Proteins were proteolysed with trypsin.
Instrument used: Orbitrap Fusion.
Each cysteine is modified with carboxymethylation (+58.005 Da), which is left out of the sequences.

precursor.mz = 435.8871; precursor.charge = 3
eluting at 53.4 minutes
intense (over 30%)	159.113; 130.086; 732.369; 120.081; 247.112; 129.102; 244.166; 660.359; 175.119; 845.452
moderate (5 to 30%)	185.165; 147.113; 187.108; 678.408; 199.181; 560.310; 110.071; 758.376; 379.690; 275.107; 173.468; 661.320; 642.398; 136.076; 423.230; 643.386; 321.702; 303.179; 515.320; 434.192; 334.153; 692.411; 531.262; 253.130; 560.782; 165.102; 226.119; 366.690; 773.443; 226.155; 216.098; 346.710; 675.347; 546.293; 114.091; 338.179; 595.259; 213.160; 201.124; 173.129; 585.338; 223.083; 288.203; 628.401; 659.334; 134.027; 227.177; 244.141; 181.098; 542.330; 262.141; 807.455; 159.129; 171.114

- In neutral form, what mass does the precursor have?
  1304.639 Da, obtained as 3 × (m/z − 1.00728).

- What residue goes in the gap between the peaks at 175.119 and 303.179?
  Peak-to-peak difference 128.060; matches glutamine (Q), residue mass 128.059.

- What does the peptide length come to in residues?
  Length: 11 residues.

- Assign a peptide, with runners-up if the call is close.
  SVCLIGDKEQR - near certain

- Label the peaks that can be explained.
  {"159.113": "a2", "175.119": "y1", "187.108": "b2", "303.179": "y2", "338.179": "y5^2", "366.690": "y6^2", "423.230": "y7^2", "560.310": "y4", "675.347": "y5", "732.369": "y6", "845.452": "y7"}

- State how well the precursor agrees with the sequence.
  The mass error is 0.0 ppm, as the calculated m/z is 435.8871.

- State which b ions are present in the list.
  b2.

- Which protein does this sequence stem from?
  SWI/SNF-related matrix-associated actin-dependent regulator of chromatin subfamily A member 5 (SMARCA5, O60264), residues 257 to 267.